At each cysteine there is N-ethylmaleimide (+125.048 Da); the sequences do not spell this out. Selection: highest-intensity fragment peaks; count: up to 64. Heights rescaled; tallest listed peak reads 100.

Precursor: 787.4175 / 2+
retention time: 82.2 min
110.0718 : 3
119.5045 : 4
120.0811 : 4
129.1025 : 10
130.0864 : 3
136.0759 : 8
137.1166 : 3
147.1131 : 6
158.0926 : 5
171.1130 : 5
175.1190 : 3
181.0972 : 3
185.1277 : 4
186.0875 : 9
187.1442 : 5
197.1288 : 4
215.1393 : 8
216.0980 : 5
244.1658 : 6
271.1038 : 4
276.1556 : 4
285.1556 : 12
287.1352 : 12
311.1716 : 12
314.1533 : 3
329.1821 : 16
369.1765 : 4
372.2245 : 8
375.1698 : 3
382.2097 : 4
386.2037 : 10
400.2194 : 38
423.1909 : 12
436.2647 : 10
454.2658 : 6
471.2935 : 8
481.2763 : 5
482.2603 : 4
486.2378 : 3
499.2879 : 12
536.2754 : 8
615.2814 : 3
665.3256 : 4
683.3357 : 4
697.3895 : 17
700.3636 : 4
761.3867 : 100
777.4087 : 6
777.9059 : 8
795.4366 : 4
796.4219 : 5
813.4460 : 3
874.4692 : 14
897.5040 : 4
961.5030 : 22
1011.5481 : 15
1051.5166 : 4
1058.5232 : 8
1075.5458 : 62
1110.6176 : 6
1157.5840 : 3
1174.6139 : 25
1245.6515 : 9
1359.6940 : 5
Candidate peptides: {"LTNAVNSLPQLM[+15.9949]EK": "99%"}
Mods: oxidation on M12
Elemental formula: C67H116N18O23S
Error: +1.5 ppm
Matched intensity: 86%
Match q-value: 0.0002
Organism: Drosophila melanogaster
Neutral mass: 1572.820 Da
Explained peaks:
110.0718 : 3 = ?
119.5045 : 4 = ?
120.0811 : 4 = ?
129.1025 : 10 = y1-H2O
130.0864 : 3 = y1-NH3
136.0759 : 8 = ?
137.1166 : 3 = ?
147.1131 : 6 = y1
158.0926 : 5 = internal NA-CO
171.1130 : 5 = internal AV
175.1190 : 3 = ?
181.0972 : 3 = ?
185.1277 : 4 = ?
186.0875 : 9 = internal NA
187.1442 : 5 = a2
197.1288 : 4 = b2-H2O
215.1393 : 8 = b2
216.0980 : 5 = internal TN
244.1658 : 6 = ?
271.1038 : 4 = ?
276.1556 : 4 = y2
285.1556 : 12 = internal NAV
287.1352 : 12 = internal TNA
311.1716 : 12 = b3-H2O
314.1533 : 3 = ?
329.1821 : 16 = b3
369.1765 : 4 = ?
372.2245 : 8 = a4
375.1698 : 3 = ?
382.2097 : 4 = b4-H2O
386.2037 : 10 = internal TNAV
400.2194 : 38 = b4
423.1909 : 12 = y3
436.2647 : 10 = ?
454.2658 : 6 = ?
471.2935 : 8 = a5
481.2763 : 5 = b5-H2O
482.2603 : 4 = b5-NH3
486.2378 : 3 = internal PQLM[+15.9949]
499.2879 : 12 = b5
536.2754 : 8 = y4
615.2814 : 3 = internal PQLM[+15.9949]E
665.3256 : 4 = ?
683.3357 : 4 = b7-NH3
697.3895 : 17 = y6-CH4SO
700.3636 : 4 = b7
761.3867 : 100 = y6
777.4087 : 6 = ?
777.9059 : 8 = ?
795.4366 : 4 = b8-H2O
796.4219 : 5 = b8-NH3
813.4460 : 3 = b8
874.4692 : 14 = y7
897.5040 : 4 = y8-CH4SO
961.5030 : 22 = y8
1011.5481 : 15 = y9-CH4SO
1051.5166 : 4 = ?
1058.5232 : 8 = y9-NH3
1075.5458 : 62 = y9
1110.6176 : 6 = y10-CH4SO
1157.5840 : 3 = y10-NH3
1174.6139 : 25 = y10
1245.6515 : 9 = y11
1359.6940 : 5 = y12

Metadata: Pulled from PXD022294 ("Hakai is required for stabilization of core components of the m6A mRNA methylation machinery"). Sample from Drosophila melanogaster. Recorded for this sample: strain: S2R+; material: cells; silac mix: Hakai knockdown (heavy) vs lacZ control knockdown (light), forward. Digestion was done with trypsin. These are HCD spectra acquired on Q Exactive Plus.